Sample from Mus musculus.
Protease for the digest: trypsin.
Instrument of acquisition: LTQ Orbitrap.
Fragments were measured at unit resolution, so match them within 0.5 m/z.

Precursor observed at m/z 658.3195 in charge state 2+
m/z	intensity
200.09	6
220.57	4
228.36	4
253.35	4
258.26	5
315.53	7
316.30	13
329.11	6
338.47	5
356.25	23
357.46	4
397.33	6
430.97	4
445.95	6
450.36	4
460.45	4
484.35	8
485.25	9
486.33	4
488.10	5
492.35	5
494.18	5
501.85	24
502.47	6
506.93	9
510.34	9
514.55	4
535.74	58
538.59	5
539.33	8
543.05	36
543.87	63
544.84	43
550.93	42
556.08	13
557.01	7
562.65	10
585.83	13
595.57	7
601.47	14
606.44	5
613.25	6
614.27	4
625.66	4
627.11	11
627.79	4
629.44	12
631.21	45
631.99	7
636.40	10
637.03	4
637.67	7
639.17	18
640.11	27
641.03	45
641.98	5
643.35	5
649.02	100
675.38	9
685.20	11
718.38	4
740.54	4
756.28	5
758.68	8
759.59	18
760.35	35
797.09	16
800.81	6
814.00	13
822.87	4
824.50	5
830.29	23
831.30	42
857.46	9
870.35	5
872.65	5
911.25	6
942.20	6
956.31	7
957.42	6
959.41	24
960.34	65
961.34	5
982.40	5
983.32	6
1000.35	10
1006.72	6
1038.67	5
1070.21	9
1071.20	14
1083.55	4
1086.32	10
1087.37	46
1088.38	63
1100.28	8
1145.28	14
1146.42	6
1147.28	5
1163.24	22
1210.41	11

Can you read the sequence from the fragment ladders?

The precursor appears at m/z 658.3195 with charge 2+; its neutral mass is 1314.624 Da.

With water plus a proton (19.018) as the starting point, the y ladder from the C-terminus reads:
y2 316.30: +297.28 = maybe C(+57.02) + H; order not shown
y4 631.21: +314.91 = maybe E + W; order not shown
y5 760.35: +129.14 = E
y6 831.30: +70.95 = A
y7 960.34: +129.04 = E
y8 1088.38: +128.04 = K/Q
Delta mass, final y ion to intact peptide (MH+): 227.25 = maybe A + R, or K/Q + V, or L/I + N; order not shown

We read the b series from the N-terminus, starting from a proton (1.007):
b(n) 356.25: +355.24 = a gap, not read here
b(n) 556.08: +199.83 = maybe A + E, or L/I + S, or T + V; order not shown
b(n) 685.20: +129.12 = E
b(n) 1000.35: +315.15 = maybe E + W; order not shown
b(n) 1163.24: +162.89 = Y
From the last b ion to the whole peptide (MH+ - H2O): 134.38 = a gap, not read here

That gives <gap 227.25>(K/Q)EAE<gap 315.15>Y<gap 134.38>; these steps do not settle the rest.

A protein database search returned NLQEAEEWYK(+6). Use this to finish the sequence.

- NL: calculated 227.127, observed 227.25
- EW: calculated 315.122, observed 315.15
- K(+6): calculated 134.115, observed 134.38
Total: 1314.619 Da calculated, 1314.624 Da from the precursor.

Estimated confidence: 99%
Peak labels: 316.30 -> y2, 631.21 -> y4, 760.35 -> y5, 831.30 -> y6, 960.34 -> y7, 1088.38 -> y8, 601.47 -> y9(2+), 356.25 -> b3, 556.08 -> b5, 685.20 -> b6, 1000.35 -> b8, 1163.24 -> b9, 613.25 -> y4-H2O, 982.40 -> b8-H2O, 983.32 -> b8-NH3, 1145.28 -> b9-H2O, 200.09 -> a2, 485.25 -> b4 or y3-NH3, 649.02 -> precursor-H2O(2+), 961.34 -> y7 iso1